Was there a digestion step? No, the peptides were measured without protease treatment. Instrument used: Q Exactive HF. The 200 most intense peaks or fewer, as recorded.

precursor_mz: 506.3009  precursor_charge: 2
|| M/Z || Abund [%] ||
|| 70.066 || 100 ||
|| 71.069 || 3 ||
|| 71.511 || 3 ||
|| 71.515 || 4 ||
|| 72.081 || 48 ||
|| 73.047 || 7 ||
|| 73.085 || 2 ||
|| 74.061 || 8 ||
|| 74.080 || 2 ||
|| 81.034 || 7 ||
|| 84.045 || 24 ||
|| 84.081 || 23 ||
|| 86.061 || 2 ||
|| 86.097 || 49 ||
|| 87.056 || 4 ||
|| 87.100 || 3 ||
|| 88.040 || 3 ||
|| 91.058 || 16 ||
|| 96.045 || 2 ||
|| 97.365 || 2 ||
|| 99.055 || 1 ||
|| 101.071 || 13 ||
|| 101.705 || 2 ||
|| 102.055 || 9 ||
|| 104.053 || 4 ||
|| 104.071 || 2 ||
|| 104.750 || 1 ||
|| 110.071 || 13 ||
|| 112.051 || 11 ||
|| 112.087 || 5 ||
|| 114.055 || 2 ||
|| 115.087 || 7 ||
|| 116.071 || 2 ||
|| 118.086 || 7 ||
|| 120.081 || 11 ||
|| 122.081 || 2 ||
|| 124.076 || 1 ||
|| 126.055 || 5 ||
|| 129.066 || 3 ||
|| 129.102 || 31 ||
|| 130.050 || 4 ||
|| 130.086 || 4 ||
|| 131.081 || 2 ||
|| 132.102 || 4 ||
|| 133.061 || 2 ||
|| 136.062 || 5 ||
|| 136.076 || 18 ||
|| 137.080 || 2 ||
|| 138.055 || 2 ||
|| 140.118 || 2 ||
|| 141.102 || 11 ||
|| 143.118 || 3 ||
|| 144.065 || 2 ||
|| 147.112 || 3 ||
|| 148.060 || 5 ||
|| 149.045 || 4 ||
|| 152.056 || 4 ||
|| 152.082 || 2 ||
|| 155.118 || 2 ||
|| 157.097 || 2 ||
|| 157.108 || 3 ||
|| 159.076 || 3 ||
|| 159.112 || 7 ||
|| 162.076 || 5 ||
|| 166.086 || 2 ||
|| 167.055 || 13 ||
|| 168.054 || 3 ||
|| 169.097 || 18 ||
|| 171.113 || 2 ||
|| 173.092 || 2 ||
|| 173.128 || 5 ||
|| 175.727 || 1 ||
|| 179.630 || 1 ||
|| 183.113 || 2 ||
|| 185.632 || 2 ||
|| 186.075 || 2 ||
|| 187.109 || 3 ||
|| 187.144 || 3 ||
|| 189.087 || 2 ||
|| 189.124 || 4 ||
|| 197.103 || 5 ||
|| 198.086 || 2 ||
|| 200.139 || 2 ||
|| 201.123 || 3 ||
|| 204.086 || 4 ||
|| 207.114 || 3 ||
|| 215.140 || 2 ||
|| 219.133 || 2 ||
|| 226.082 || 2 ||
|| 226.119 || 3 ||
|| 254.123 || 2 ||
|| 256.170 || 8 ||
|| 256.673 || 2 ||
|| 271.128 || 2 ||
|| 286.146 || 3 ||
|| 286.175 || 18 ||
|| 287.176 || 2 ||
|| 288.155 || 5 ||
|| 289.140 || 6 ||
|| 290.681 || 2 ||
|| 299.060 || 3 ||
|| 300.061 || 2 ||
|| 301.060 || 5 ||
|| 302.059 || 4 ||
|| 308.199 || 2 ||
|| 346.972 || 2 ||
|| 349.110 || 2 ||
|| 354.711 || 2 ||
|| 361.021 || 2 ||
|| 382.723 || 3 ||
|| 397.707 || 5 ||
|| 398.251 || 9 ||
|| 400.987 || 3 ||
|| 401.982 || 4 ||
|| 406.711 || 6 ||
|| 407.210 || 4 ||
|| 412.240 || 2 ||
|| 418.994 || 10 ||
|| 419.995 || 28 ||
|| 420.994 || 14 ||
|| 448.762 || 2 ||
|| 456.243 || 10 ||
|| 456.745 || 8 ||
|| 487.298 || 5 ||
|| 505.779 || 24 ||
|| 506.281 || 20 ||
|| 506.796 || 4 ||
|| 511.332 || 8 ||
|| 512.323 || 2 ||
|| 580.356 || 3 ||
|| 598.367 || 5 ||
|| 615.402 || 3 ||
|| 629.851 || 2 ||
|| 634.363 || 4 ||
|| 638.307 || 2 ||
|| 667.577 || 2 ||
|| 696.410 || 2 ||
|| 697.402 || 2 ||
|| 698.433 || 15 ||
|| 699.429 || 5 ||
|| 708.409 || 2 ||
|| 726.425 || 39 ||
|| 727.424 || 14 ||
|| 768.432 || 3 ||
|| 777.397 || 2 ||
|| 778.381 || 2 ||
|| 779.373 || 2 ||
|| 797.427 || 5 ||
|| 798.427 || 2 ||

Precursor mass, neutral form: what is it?
Using (m/z − 1.00728) × 2, the mass is 1010.587 Da.

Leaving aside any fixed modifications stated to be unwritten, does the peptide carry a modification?
Negative.

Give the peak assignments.
- 118.086: y1+
- 189.124: y2+
- 286.175: y3+
- 398.251: b3+
- 511.332: b4+
- 256.170: b4++
- 598.367: b5+
- 726.425: b6+
- 412.240: b7++
- 171.113: y2-H2O+
- 580.356: b5-H2O+
- 290.681: b5-H2O++
- 708.409: b6-H2O+
- 354.711: b6-H2O++
- 698.433: a6+
- 70.066: immonium P
- 72.081: immonium V
- 84.045: immonium Q-NH3
- 86.097: immonium L/I
- 101.071: immonium Q
- 112.087: immonium R-NH3
- 71.069: immonium P isotope
- 73.085: immonium V isotope
- 87.100: immonium L/I isotope
- 256.673: b4++ isotope
- 287.176: y3+ isotope
- 727.424: b6+ isotope

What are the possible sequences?
RQILSQPAV
ID confidence: fairly high, 95%
Next best: -

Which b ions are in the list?
b3, b4, b5, b6 and b7.

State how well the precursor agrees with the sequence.
With a calculated m/z of 506.3009, the error comes to 0.0 ppm.

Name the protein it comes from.
Putative HERC2-like protein 3 (HERC2P3, Q9BVR0), residues 1053 to 1061 (shared; other genes: 1).

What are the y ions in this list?
y1, y2 and y3.